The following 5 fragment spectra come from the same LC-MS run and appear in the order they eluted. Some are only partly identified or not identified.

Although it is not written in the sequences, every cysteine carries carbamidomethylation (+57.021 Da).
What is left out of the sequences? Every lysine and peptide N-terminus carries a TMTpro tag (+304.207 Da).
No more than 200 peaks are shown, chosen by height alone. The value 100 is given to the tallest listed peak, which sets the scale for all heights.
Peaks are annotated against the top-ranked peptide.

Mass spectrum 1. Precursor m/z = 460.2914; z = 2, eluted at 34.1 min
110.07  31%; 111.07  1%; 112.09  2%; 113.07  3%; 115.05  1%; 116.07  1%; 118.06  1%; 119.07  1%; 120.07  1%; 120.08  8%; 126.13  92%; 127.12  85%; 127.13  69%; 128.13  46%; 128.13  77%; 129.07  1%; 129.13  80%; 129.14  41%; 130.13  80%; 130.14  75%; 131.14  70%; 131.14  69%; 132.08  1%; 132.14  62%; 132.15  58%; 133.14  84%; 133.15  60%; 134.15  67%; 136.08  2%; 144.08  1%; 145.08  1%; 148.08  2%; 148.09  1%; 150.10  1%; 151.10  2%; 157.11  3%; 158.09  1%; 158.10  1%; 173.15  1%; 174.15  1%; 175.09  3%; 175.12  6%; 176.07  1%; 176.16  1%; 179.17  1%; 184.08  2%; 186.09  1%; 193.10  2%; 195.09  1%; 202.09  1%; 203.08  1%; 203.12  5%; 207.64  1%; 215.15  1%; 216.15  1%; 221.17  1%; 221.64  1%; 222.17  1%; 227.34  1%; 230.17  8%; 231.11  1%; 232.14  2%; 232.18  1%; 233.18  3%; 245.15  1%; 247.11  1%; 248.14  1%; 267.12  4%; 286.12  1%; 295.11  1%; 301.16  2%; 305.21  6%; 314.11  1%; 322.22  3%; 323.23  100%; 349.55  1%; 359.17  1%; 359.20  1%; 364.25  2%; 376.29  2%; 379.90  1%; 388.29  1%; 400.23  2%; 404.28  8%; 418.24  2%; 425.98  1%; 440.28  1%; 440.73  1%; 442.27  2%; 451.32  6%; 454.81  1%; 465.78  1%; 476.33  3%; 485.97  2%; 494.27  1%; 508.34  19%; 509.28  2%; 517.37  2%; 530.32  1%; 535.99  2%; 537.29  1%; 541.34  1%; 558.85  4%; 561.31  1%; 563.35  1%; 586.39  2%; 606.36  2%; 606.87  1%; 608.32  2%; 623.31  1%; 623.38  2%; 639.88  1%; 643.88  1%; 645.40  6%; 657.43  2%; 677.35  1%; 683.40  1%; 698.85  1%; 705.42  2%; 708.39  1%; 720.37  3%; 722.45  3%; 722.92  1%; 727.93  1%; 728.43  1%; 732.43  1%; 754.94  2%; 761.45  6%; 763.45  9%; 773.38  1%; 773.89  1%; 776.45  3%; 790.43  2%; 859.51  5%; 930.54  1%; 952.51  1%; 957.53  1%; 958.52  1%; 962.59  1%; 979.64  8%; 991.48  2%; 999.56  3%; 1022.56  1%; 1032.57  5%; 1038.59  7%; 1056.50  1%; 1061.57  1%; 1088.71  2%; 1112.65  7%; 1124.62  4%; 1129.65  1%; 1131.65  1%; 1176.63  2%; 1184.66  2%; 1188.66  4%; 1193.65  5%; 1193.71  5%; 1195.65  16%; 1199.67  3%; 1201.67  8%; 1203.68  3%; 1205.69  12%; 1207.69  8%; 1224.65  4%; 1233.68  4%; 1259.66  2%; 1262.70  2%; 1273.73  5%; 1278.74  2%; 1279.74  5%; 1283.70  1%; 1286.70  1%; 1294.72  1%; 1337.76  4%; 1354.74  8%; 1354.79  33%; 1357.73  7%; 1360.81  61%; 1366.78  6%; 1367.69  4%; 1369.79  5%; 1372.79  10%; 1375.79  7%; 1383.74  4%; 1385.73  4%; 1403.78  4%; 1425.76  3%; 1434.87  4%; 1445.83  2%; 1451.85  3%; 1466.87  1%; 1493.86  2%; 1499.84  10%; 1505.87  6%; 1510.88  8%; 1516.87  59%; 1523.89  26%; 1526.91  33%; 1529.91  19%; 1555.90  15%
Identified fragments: no ion series assigned
Proposed peptide: unknown

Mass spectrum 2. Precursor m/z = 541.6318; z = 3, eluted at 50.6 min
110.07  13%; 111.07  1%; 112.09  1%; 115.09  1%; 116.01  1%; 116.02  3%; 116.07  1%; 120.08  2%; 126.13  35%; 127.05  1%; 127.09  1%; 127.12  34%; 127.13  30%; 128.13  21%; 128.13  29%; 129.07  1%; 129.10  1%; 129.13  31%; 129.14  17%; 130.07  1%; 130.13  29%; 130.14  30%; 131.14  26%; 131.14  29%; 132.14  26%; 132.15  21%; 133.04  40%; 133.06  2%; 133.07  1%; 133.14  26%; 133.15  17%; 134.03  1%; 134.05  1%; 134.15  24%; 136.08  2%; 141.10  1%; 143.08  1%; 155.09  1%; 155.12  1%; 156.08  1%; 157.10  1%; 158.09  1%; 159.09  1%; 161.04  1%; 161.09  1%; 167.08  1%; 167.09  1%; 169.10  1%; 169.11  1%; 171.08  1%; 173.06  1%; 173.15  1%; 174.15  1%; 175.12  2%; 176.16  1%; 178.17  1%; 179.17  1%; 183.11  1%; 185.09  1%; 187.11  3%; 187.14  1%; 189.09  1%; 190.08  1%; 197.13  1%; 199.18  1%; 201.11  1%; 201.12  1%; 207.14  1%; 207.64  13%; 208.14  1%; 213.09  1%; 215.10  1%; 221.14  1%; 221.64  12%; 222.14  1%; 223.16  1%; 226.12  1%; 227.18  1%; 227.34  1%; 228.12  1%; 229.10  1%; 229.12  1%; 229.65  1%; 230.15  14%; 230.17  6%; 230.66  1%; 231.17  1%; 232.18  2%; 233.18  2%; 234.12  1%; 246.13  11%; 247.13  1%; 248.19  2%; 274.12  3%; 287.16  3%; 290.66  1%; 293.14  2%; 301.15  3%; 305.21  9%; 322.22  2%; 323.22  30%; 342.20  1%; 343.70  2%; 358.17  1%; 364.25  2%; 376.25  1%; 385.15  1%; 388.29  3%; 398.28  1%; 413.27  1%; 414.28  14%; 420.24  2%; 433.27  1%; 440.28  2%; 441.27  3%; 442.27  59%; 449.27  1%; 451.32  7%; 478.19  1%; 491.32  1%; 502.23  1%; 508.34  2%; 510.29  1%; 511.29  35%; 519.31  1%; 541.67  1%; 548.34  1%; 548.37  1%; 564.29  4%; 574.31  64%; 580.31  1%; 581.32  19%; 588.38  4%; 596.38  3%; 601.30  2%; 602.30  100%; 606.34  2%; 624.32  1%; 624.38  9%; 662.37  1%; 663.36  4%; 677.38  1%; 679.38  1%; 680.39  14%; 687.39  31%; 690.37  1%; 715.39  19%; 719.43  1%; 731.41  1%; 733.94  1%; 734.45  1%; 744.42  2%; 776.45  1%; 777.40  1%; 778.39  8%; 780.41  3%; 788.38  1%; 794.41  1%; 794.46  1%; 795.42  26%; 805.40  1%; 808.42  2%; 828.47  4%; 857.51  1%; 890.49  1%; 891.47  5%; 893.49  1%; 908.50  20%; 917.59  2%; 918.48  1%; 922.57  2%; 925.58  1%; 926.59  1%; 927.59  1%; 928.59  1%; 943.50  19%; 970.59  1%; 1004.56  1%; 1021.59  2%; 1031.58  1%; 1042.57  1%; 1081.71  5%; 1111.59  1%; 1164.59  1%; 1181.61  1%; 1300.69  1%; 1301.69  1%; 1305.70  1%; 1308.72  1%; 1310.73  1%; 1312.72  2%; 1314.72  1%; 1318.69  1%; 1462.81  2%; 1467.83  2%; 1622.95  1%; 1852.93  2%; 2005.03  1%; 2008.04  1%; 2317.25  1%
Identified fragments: no ion series assigned
Proposed peptide: no confident match

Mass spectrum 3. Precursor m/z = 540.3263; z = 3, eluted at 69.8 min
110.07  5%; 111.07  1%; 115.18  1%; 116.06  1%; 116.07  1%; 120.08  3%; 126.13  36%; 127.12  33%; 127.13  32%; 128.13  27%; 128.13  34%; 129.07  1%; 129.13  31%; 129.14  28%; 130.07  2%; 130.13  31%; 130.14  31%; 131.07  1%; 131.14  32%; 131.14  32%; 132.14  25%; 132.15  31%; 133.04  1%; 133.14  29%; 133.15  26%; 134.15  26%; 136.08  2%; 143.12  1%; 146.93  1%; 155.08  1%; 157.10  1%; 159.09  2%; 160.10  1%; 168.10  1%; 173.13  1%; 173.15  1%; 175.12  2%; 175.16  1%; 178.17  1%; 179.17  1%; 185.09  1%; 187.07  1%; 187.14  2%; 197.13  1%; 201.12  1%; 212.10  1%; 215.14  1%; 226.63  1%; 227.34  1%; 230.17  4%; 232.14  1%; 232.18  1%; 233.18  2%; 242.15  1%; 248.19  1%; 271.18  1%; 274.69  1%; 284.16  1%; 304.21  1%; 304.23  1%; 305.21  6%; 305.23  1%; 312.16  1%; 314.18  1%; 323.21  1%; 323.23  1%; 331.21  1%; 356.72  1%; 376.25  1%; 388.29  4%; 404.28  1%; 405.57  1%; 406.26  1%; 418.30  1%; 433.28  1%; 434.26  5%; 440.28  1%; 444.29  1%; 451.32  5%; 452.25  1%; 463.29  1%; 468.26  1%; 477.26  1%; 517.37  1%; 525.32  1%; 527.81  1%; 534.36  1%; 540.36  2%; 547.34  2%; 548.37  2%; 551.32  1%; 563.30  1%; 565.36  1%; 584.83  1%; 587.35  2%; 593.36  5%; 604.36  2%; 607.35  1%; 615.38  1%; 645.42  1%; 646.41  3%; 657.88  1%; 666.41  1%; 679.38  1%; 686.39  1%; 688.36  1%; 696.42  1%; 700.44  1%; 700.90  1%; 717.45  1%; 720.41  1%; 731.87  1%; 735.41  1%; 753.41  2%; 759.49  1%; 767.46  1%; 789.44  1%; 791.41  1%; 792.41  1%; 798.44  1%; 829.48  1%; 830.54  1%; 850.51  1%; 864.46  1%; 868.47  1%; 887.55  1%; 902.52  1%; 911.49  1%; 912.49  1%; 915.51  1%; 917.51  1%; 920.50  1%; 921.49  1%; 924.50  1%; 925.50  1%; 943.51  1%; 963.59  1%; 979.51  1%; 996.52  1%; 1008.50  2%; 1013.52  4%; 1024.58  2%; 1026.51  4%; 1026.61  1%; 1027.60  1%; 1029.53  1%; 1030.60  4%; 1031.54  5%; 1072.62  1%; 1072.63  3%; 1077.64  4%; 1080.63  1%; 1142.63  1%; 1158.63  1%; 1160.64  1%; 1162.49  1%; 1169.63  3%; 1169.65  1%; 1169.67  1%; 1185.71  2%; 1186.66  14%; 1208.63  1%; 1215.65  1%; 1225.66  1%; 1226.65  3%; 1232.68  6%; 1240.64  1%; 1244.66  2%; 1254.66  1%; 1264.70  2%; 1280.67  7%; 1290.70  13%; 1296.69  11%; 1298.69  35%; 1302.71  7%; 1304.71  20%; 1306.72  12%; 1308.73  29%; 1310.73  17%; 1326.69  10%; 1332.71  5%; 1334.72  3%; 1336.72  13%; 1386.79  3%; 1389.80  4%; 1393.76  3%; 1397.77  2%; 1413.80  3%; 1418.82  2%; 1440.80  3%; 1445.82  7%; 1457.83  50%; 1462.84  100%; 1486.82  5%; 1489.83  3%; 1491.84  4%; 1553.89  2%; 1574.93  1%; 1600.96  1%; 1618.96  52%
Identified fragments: no ion series assigned
Proposed peptide: no confident match

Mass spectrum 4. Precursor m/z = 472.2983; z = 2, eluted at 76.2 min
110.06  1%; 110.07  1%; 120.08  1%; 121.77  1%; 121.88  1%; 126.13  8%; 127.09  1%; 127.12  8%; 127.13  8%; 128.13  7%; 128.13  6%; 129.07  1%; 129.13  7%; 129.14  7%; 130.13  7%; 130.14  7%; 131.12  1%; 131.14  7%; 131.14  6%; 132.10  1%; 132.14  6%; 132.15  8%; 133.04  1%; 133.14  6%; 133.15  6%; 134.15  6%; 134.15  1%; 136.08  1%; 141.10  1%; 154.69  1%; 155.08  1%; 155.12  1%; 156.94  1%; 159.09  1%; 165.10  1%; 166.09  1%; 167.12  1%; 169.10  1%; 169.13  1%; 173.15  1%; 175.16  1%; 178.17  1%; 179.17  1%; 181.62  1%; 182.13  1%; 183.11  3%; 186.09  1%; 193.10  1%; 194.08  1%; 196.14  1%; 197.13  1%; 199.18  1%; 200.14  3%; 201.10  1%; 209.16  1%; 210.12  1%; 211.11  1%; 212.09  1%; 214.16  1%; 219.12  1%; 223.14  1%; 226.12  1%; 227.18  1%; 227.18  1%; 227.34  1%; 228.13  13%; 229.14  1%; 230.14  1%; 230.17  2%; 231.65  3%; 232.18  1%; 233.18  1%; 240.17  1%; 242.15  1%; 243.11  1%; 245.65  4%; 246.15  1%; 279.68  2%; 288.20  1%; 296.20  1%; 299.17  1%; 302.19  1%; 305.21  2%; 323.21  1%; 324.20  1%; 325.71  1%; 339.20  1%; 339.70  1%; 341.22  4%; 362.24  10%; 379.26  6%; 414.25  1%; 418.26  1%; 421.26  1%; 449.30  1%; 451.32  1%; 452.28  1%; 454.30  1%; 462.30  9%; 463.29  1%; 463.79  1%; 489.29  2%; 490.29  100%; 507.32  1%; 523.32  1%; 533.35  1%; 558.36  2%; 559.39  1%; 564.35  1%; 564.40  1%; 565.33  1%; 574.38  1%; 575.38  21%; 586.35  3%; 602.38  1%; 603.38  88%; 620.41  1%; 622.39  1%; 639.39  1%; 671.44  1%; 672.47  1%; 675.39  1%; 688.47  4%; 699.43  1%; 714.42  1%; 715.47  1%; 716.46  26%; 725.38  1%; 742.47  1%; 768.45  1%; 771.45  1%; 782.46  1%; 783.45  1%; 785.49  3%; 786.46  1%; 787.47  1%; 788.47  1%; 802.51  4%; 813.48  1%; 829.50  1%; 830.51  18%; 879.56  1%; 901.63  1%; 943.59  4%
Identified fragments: no ion series assigned
Proposed peptide: no confident match

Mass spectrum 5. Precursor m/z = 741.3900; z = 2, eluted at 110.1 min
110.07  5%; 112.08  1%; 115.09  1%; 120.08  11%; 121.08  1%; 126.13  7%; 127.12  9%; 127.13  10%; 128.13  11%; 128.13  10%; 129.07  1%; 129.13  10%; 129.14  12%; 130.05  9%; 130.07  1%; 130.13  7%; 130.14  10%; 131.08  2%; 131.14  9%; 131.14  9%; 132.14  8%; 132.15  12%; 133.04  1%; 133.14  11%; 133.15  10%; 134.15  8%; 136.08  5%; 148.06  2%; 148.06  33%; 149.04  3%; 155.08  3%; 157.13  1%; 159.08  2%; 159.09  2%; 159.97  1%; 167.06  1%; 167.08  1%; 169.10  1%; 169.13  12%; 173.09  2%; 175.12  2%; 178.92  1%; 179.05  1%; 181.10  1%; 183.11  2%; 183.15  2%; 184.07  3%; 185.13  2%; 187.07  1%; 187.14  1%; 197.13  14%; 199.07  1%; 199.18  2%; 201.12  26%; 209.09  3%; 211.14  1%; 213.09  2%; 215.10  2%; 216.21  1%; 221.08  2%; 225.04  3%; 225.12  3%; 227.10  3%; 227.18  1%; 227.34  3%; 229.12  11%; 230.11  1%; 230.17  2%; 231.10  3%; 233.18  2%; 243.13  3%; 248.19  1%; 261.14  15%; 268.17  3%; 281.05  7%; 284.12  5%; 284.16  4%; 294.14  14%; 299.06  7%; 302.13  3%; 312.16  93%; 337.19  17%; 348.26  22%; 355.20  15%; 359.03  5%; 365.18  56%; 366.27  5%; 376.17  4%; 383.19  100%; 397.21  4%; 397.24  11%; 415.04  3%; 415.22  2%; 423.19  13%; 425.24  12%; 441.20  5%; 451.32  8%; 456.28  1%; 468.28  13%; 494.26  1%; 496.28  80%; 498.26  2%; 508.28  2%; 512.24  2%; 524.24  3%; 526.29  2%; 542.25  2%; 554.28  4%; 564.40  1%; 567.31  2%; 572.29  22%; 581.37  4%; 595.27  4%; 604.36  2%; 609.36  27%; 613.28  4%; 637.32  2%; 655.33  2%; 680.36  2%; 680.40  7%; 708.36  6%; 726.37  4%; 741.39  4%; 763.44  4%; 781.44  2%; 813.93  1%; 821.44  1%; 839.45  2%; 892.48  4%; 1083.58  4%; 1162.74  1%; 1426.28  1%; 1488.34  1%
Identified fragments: no ion series assigned
Proposed peptide: none found

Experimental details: Derived from Rattus norvegicus. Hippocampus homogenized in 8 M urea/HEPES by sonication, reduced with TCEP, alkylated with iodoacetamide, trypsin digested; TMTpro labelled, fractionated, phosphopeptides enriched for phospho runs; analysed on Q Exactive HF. Experimental condition: material: hippocampus; time: young adult (8 weeks old at start); tmt mix: ethanol gavage and water gavage rats; fraction: 10. Protease for the digest: trypsin. Run on Q Exactive HF.